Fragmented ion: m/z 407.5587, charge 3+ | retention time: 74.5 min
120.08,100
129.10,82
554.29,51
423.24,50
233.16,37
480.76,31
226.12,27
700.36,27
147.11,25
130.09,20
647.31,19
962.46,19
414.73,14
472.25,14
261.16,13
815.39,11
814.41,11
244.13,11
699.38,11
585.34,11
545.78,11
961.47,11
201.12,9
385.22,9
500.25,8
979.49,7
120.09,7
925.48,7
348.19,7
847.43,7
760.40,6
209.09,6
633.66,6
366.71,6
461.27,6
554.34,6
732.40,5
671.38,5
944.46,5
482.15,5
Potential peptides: {"LFDLRDLSNK": 0.99}
Mods: none; Calculated mass: 1219.6561 Da; Precursor error: -1.5 ppm; Bond coverage: 8 of 9; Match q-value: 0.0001; Protein match: GATOR complex protein MIOS isoform X1 (LOC113501837, A0A7E5WET2)
Labelled peaks: 147.11 [y1] | 348.19 [y3] | 461.27 [y4] | 732.40 [y6] | 366.71 [y6^2] | 423.24 [y7^2] | 554.29 [y9^2] | 261.16 [b2] | 760.40 [b6] | 480.76 [b8^2] | 129.10 [y1-H2O] | 130.09 [y1-NH3] | 244.13 [y2-NH3] | 414.73 [y7-NH3^2] | 545.78 [y9-NH3^2] | 472.25 [b8-NH3^2] | 233.16 [a2] | 201.12 [LS internal] | 385.22 [DLR internal] | 500.25 [DLRD internal] | 120.08 [imm F]

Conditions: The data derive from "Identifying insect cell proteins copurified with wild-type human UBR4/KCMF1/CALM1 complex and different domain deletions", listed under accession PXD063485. Material from Trichoplusia ni was analysed. The sample: strain: High Five cells; material: purified recombinant human UBR4/KCMF1/CALM1 complex with copurified insect proteins; extract: HisTrap affinity and size-exclusion purification. The proteins had been digested by trypsin. MS/MS on Orbitrap Exploris 480, fragmentation by HCD.